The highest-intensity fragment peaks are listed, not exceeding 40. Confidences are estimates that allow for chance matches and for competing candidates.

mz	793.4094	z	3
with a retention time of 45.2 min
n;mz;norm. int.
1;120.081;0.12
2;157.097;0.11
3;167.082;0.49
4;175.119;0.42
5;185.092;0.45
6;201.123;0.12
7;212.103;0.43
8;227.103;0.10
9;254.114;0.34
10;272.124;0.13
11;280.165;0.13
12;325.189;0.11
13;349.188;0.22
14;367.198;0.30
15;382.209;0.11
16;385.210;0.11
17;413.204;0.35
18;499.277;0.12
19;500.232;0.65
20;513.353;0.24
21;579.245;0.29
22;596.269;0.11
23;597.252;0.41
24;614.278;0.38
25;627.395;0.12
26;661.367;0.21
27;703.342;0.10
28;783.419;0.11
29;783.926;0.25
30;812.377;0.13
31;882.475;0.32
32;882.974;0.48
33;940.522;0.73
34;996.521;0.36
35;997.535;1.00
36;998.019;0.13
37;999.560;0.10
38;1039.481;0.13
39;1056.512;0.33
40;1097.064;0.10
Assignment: SPSLDNPTPFPNLGPSENPLKR with an M+1 precursor, probability 90%
Molecular formula: C105H165N29O34; Monoisotopic mass: 2376.2074 Da; Share of listed intensity explained: 87%; Taxon: Homo sapiens; Measured neutral mass: 2377.206 Da (M+1 peak)
Assigned peaks: {"997.535": "y9", "940.522": "y8", "500.232": "b5", "167.082": "b2-H2O", "882.974": "y16^2 isotope", "185.092": "b2", "212.103": "int(NP)", "175.119": "y1", "597.252": "b6-NH3", "614.278": "b6", "413.204": "int(PSLD)", "254.114": "b3-H2O", "1056.512": "b10", "882.475": "y16^2", "367.198": "b4-H2O", "783.926": "y14^2 isotope", "513.353": "y4", "661.367": "y12^2", "272.124": "b3", "812.377": "b8", "1039.481": "b10-NH3", "627.395": "y5", "201.123": "int(SL)", "499.277": "y9^2", "120.081": "imm(F)", "325.189": "int(PNL)", "157.097": "a2", "382.209": "int(PNLG)", "596.269": "b6-H2O", "783.419": "y14^2", "385.210": "b4", "1097.064": "y20^2"}

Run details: The sample analysed here came from Homo sapiens. Peptides were produced with trypsin as the protease. The experiment used HCD for fragmentation.